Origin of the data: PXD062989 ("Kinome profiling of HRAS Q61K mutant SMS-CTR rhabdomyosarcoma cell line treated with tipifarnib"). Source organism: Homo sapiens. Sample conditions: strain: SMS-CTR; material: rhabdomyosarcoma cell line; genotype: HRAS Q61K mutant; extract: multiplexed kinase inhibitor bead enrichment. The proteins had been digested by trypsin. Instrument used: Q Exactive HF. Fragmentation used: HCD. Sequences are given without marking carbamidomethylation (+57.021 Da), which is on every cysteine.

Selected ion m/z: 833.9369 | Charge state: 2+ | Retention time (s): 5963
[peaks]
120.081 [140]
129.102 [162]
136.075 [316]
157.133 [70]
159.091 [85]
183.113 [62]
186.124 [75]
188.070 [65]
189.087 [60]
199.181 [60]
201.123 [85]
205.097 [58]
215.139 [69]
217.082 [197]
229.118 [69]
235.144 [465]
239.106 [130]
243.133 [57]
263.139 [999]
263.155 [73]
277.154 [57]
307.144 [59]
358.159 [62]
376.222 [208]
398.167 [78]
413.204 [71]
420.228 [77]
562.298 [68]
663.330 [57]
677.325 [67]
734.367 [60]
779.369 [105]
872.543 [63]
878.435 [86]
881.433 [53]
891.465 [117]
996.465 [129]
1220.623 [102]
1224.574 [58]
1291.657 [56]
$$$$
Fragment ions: y5 = 562.298, y6 = 677.325, y8 = 891.465, y11 = 1220.623, y12 = 1291.657, b2 = 263.139, b3 = 376.222, a2 = 235.144, internal-SL-18 = 183.113, internal-GK = 186.124, internal-SL = 201.123, internal-TL = 215.139, internal-LD = 229.118, internal-LE = 243.133, internal-YL = 277.154, imm F = 120.081, imm Y = 136.075
Candidate: VYLASLETLDNGKPF
Certainty: 85%
Competing matches: anything else [15%]
Formula: C77H119N17O24
Matched intensity: 61%
Cleavages seen: 6 of 14
Protein match: Aldehyde dehydrogenase X, mitochondrial (ALDH1B1, P30837)
Position in protein: 117-131
Organism: Homo sapiens
Peptide ends: one end was not made by the enzyme